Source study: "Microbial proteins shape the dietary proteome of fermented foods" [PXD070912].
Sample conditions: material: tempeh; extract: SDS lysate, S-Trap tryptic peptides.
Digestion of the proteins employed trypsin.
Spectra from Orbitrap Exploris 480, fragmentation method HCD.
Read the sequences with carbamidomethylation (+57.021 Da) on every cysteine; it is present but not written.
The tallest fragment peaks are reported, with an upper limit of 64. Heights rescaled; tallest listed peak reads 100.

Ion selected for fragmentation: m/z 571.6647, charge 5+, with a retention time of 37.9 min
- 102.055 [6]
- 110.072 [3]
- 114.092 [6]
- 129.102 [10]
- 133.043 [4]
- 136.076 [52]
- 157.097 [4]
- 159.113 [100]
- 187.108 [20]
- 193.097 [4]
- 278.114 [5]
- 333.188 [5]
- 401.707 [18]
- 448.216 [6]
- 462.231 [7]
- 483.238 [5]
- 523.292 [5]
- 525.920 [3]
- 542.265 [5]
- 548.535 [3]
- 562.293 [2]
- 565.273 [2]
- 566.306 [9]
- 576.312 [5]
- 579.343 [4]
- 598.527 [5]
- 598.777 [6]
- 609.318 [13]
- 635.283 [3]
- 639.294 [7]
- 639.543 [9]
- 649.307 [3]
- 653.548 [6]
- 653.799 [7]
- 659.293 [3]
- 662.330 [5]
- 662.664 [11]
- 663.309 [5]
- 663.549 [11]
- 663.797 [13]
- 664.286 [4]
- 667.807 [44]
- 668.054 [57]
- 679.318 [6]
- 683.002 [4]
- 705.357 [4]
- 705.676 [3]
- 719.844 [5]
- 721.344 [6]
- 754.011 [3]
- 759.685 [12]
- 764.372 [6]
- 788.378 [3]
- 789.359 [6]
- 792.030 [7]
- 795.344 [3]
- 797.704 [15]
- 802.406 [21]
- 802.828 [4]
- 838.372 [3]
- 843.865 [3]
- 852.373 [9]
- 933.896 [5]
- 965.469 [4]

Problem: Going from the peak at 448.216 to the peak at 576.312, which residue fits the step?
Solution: Gap: 128.096 | Match: lysine (K) | Residue mass: 128.095

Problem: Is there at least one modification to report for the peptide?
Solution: Negative.

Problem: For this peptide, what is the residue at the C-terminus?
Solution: Arginine, i.e. R.

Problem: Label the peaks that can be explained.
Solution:
ion	m/z
y(3)	333.188
y(4)	448.216
y(5)	576.312
y(6)	705.357
y(7)	802.406
y(7)++	401.707
y(8)	965.469
y(8)++	483.238
y(12)++	662.330
y(13)++	719.844
y(14)++	788.378
y(14)+++	525.920
y(18)+++	683.002
y(19)+++	721.344
y(20)+++	759.685
y(21)+++	797.704
b(2)	187.108
a(2)	159.113
internal VG-CO	129.102
internal VG	157.097
internal YN	278.114
imm(E)	102.055
imm(H)	110.072
imm(Y)	136.076

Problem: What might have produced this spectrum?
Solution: SVGGYNDDTNKQHDTTGVYPEKDTGR
P(correct): 99%
Runners-up: none close